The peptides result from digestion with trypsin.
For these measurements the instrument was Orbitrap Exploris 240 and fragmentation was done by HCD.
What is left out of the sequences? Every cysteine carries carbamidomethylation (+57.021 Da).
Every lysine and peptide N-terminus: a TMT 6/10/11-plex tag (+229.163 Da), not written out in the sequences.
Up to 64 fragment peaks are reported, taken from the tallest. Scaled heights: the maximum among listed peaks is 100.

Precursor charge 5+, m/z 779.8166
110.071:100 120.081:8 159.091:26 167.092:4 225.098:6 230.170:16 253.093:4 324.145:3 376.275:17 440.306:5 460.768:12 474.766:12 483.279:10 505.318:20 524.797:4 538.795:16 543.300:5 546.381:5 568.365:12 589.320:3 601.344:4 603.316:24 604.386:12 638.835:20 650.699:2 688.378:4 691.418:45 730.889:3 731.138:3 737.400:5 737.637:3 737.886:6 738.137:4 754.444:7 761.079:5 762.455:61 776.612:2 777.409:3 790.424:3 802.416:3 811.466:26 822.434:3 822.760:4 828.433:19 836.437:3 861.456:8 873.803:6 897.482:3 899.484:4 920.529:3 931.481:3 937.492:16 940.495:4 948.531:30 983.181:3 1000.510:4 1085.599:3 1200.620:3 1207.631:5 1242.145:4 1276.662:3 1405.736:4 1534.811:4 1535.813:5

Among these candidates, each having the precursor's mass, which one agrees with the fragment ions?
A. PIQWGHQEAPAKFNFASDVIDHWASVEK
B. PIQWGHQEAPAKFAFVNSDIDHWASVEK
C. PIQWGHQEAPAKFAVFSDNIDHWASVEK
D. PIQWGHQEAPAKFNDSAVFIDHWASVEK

A, that is, PIQWGHQEAPAKFNFASDVIDHWASVEK. Looking at matched b and y ions, we get 31 for A, 26 for B, 26 for C and 28 for D.

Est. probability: 99%
Assignments: 110.071: imm H, 120.081: imm F, 159.091: imm W, 225.098: int. DH-CO, 230.170: intact tag, 253.093: int. DH, 324.145: int. HW, 376.275: y(1), 440.306: b(2), 474.766: b(6)++, 505.318: y(2), 538.795: b(7)++, 543.300: y(7)++, 568.365: b(3), 601.344: b(12)+++, 603.316: b(8)++, 604.386: y(3), 638.835: b(9)++, 688.378: b(14)+++, 691.418: y(4), 737.400: b(15)+++, 754.444: b(4), 761.079: b(16)+++, 762.455: y(5), 811.466: b(5), 828.433: b(18)+++, 861.456: b(19)+++, 873.803: y(19)+++, 897.482: y(20)+++, 920.529: a(6), 937.492: b(21)+++, 940.495: y(21)+++, 948.531: b(6), 983.181: b(22)+++, 1085.599: y(7), 1200.620: y(8), 1242.145: b(18)++, 1276.662: b(9), 1405.736: b(21)++